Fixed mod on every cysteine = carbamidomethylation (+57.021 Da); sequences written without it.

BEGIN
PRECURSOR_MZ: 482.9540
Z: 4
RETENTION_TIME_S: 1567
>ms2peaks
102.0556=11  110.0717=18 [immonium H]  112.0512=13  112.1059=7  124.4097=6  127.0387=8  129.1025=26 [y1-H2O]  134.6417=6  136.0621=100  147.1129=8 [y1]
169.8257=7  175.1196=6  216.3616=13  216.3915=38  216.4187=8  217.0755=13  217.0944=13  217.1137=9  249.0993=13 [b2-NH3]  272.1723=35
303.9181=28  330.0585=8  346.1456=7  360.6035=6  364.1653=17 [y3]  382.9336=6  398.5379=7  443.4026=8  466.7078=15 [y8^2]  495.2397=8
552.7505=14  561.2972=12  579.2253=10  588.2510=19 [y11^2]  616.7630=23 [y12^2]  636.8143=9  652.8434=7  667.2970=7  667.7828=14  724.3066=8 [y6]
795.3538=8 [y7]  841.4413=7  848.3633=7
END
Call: QHNTDTGGADHACSICGK
Reliability: fairly confident
PTMs: only the fixed ones
Calculated monoisotopic mass: 1927.7901 Da
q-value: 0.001
Protein match: Ras-responsive element-binding protein 1 (Rreb1, Q3UH06)

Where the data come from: In terms of species, the sample is from Mus musculus. The sample: genotype: wild type; health: healthy. Protein cleavage by trypsin. Run on Q Exactive HF-X, fragmented with HCD.